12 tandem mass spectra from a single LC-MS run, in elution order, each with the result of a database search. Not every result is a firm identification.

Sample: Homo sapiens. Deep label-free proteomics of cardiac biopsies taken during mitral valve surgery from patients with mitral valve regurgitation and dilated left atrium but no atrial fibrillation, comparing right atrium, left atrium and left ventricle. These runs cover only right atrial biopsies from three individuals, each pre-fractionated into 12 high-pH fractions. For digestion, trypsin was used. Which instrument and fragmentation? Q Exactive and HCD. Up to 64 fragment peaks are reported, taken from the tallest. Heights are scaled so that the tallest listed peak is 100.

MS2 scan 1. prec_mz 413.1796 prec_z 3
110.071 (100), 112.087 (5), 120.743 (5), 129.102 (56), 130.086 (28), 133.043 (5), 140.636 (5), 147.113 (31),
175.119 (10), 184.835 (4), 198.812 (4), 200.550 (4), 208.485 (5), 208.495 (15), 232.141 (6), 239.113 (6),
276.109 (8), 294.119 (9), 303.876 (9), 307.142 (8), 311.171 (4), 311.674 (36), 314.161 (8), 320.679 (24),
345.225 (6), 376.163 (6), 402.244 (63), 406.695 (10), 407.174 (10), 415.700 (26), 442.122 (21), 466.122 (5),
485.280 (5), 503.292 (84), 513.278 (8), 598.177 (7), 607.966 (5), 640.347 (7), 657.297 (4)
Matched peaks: -
Shortlist: no reliable match

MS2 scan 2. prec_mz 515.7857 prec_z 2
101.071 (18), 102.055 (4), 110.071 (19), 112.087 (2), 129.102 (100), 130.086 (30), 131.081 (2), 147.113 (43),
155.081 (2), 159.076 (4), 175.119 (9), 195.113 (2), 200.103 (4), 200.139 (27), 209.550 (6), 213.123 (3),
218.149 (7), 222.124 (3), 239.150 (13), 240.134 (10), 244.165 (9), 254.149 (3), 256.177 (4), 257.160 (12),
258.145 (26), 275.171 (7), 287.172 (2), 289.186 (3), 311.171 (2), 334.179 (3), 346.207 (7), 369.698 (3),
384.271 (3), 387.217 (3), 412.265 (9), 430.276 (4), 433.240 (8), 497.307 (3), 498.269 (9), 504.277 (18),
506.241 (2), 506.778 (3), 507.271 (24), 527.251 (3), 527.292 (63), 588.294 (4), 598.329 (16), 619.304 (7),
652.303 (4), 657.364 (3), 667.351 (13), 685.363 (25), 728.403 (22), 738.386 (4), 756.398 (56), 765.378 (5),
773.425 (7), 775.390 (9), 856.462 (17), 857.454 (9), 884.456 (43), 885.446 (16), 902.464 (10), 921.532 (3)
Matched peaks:
147.113  y(1)
218.149  y(2)
346.207  y(3)
504.277  y(5)
619.304  y(6)
412.265  b(4)
527.292  b(5)
685.363  b(7)
884.456  b(9)
129.102  y(1)-H2O
130.086  y(1)-NH3
200.139  y(2)-H2O
667.351  b(7)-H2O
334.179  b(7)-H2O²⁺
384.271  a(4)
657.364  a(7)
856.462  a(9)
506.778  parent-H2O²⁺
507.271  parent-NH3²⁺
101.071  Imm-Q
112.087  Imm-R-NH3
Shortlist:
1. ALARDSAQAK (confidence 55%)
2. ALARDASQAK (confidence 30%)
Two adjacent residues could be the other way round.

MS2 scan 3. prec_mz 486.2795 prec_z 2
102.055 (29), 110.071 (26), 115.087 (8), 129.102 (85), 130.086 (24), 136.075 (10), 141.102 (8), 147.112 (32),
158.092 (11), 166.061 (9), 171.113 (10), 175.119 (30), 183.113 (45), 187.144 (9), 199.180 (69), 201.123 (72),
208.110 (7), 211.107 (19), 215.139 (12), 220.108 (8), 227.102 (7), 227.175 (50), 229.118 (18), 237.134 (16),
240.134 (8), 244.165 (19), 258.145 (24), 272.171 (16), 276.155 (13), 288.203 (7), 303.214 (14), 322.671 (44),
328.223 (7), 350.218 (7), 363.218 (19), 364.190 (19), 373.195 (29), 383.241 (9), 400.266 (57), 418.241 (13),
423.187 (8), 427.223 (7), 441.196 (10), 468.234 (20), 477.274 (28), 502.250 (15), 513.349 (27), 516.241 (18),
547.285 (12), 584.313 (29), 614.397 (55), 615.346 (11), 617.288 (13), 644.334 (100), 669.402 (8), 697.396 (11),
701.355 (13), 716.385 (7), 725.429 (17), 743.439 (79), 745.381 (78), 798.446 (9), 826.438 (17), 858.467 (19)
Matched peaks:
147.112  y(1)
303.214  y(2)
400.266  y(3)
513.349  y(4)
614.397  y(5)
743.439  y(6)
229.118  b(2)
129.102  y(1)-H2O
130.086  y(1)-NH3
383.241  y(3)-NH3
725.429  y(6)-H2O
363.218  y(6)-H2O²⁺
211.107  b(2)-H2O
441.196  b(4)-H2O
102.055  a(1)
201.123  a(2)
477.274  parent-H2O²⁺
Shortlist:
1. EVETLPRK (confidence 98%)
Theoretical neutral mass: 970.5447 Da
Precursor mass error: -0.3 ppm
Share of listed intensity explained: 39%
Source protein: Utrophin (UTRN, P46939)
Residues: 265-272

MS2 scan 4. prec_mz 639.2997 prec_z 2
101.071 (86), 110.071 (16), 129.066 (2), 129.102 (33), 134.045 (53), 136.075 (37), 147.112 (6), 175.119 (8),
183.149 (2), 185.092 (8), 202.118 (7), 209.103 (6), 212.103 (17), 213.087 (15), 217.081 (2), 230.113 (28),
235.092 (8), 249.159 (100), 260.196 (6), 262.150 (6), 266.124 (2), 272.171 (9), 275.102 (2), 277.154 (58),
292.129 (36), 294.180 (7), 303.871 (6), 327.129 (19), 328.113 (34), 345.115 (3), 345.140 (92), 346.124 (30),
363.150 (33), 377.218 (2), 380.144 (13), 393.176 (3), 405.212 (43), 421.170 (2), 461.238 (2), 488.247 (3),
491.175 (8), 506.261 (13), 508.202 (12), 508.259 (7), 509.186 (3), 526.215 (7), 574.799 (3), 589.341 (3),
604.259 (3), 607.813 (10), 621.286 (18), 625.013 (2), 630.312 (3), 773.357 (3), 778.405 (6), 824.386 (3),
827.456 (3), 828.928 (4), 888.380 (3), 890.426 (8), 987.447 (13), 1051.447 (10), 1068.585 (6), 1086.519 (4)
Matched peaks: -
Shortlist: unknown

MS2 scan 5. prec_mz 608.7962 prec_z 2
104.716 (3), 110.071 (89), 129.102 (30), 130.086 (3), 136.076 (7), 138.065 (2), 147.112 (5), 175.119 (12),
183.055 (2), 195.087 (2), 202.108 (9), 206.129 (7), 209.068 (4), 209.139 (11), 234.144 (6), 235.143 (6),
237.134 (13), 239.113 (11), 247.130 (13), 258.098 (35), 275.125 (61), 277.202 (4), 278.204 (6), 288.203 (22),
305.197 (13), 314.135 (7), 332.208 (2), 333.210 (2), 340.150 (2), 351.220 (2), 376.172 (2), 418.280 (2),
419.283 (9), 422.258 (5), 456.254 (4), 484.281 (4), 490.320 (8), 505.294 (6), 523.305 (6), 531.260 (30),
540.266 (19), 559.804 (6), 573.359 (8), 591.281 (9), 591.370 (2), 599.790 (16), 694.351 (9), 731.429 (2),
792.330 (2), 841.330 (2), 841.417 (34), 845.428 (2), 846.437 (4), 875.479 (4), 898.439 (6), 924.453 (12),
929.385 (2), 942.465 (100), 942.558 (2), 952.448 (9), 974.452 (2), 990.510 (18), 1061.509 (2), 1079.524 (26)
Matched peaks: -
Shortlist: not identified

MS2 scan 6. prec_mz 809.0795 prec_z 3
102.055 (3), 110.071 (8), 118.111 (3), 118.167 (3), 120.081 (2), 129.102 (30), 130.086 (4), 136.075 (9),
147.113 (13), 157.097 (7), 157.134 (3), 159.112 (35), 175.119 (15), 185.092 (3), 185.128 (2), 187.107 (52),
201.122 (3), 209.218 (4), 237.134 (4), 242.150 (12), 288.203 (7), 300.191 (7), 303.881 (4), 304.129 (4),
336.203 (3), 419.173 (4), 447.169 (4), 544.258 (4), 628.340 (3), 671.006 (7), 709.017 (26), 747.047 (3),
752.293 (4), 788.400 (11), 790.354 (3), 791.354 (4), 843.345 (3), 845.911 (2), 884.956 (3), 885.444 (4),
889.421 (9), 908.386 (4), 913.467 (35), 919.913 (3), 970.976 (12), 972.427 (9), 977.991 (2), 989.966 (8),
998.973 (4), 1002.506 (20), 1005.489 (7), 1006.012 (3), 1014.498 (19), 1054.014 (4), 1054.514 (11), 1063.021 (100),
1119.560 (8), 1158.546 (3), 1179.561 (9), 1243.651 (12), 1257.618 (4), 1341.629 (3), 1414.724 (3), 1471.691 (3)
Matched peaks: -
Shortlist: none found

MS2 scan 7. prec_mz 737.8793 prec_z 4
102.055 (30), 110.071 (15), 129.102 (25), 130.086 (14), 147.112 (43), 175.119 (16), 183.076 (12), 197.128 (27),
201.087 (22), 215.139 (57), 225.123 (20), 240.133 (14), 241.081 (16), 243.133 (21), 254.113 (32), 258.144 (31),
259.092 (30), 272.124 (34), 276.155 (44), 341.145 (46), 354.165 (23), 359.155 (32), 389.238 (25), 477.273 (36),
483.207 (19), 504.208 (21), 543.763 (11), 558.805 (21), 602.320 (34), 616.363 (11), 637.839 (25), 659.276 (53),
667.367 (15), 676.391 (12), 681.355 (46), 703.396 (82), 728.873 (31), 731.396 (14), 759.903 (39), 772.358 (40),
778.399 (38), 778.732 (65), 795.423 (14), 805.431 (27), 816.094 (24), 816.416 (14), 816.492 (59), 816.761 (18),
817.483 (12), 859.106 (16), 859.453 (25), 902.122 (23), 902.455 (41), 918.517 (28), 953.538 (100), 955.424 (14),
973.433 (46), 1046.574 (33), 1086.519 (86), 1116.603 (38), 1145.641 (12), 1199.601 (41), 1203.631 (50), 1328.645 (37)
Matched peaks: -
Shortlist: no peptide assigned

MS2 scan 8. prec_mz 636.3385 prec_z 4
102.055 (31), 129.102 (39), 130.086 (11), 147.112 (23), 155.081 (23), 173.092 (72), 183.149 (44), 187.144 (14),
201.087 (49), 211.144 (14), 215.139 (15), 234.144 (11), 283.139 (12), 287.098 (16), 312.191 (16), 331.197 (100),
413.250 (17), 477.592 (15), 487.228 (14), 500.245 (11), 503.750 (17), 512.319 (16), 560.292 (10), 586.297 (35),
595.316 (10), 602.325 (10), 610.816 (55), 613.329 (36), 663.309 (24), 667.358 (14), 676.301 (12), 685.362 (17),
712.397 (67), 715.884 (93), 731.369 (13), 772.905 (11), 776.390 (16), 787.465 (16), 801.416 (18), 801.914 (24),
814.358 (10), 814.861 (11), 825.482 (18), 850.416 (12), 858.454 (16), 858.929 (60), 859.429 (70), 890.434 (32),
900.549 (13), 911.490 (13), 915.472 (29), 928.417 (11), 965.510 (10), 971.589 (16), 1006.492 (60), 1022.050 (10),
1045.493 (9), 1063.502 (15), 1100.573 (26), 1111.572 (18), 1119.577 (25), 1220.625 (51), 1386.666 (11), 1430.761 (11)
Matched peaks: -
Shortlist: unidentified

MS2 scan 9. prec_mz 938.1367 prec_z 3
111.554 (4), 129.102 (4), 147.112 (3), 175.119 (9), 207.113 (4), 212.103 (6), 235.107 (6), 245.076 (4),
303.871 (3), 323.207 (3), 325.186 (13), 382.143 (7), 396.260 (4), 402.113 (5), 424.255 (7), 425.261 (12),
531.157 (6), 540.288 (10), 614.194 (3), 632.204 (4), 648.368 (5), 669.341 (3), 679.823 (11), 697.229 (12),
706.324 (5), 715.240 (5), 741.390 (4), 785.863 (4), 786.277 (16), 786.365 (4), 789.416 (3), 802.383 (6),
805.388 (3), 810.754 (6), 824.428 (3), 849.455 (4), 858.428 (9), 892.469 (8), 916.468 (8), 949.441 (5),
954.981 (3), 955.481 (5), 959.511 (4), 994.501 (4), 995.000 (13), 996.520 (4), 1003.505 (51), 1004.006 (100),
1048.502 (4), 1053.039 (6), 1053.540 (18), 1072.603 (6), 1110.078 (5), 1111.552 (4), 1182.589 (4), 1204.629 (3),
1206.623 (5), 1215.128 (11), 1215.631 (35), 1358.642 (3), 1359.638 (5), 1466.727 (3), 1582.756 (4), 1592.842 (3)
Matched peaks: -
Shortlist: none found

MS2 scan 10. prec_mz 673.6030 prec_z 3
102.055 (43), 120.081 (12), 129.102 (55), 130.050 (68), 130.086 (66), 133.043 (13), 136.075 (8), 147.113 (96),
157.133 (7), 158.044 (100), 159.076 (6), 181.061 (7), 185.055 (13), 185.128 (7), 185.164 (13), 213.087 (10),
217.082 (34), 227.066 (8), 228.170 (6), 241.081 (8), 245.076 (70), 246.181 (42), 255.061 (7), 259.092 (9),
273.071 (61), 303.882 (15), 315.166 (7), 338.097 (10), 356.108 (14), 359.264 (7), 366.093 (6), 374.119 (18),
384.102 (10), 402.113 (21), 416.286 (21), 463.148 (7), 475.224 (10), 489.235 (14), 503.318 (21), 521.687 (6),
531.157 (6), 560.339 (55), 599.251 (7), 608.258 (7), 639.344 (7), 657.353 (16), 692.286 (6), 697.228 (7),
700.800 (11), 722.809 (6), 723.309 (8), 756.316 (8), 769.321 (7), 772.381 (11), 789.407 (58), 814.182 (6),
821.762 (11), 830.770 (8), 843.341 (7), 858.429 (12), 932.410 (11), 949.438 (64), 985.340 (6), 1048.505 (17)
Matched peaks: -
Shortlist: unassigned

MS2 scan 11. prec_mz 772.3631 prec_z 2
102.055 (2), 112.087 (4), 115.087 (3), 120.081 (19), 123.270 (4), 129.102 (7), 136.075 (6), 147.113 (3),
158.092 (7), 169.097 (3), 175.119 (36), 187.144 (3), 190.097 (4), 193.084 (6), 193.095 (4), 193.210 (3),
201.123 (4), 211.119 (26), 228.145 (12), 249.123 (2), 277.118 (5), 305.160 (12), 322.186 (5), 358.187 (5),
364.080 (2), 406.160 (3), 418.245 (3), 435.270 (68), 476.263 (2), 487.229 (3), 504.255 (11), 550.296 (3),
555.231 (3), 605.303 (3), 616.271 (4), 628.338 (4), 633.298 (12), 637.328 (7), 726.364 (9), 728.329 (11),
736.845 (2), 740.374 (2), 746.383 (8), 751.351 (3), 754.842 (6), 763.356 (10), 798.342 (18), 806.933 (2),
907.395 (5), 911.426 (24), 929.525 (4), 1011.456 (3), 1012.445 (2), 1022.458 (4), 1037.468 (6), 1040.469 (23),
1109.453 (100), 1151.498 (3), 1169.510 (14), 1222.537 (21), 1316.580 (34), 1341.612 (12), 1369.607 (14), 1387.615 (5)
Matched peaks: -
Shortlist: unknown

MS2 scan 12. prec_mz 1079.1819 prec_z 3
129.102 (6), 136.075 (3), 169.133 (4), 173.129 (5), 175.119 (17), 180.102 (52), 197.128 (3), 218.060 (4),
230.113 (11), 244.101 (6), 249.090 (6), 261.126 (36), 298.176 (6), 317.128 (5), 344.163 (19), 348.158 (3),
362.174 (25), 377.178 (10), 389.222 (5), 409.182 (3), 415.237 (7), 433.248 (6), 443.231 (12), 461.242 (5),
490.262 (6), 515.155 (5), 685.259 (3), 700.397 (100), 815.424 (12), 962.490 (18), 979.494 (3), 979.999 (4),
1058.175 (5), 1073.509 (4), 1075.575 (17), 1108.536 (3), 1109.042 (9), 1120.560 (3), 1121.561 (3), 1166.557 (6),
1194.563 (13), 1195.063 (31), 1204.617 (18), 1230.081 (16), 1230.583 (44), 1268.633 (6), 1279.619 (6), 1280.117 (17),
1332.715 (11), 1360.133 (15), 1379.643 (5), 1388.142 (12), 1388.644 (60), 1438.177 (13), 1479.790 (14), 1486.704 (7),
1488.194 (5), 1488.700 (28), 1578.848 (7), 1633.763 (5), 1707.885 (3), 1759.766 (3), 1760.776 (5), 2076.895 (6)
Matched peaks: -
Shortlist: unidentified